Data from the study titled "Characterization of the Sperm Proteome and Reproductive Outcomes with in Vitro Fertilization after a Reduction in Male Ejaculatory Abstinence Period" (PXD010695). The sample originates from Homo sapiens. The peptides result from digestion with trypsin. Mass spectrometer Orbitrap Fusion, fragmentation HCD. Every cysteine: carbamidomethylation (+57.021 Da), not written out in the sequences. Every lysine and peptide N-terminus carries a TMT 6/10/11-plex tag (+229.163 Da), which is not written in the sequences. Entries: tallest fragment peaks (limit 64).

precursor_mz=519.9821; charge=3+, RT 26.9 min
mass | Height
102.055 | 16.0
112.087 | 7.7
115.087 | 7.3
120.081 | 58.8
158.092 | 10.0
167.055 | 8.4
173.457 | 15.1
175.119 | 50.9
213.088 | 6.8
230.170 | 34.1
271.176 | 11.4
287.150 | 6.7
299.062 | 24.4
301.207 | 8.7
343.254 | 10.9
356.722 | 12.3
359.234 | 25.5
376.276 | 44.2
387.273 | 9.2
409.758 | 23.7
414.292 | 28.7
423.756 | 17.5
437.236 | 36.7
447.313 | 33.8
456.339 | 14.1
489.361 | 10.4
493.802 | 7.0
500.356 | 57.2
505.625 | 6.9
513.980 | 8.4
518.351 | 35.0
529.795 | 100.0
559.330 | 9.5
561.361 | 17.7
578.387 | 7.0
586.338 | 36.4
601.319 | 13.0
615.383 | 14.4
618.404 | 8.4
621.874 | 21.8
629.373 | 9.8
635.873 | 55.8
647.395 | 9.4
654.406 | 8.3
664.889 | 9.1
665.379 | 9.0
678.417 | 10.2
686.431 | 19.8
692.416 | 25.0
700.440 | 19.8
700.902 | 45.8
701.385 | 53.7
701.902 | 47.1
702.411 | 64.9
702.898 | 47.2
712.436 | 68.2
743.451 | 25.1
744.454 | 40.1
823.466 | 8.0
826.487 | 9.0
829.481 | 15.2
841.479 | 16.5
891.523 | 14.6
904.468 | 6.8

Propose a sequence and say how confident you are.
ALFRQ(deam)PDLVLR
How sure: 0.99

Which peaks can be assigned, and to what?
175.119,y1
387.273,y3
500.356,y4
615.383,y5
712.436,y6
356.722,y6²⁺
841.479,y7
629.373,y10²⁺
301.207,b1
414.292,b2
561.361,b3
359.234,b4²⁺
423.756,b5²⁺
529.795,b7²⁺
586.338,b8²⁺
635.873,b9²⁺
692.416,b10²⁺
158.092,y1-NH3
271.176,y2-NH3
823.466,y7-H2O
700.440,b4-NH3
829.481,b5-NH3
513.980,precursor-H2O³⁺
213.088,internal PD
112.087,immonium R-NH3
120.081,immonium F
230.170,cleaved tag

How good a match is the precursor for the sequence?
A theoretical m/z of 519.9820 puts the error at +0.2 ppm.

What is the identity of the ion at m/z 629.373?
Identity of m/z 629.373: y10²⁺ - the last 10 residues (LFRQPDLVLR), charge 2+.

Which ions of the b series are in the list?
b1, b2, b3, b4, b5, b7, b8, b9 and b10.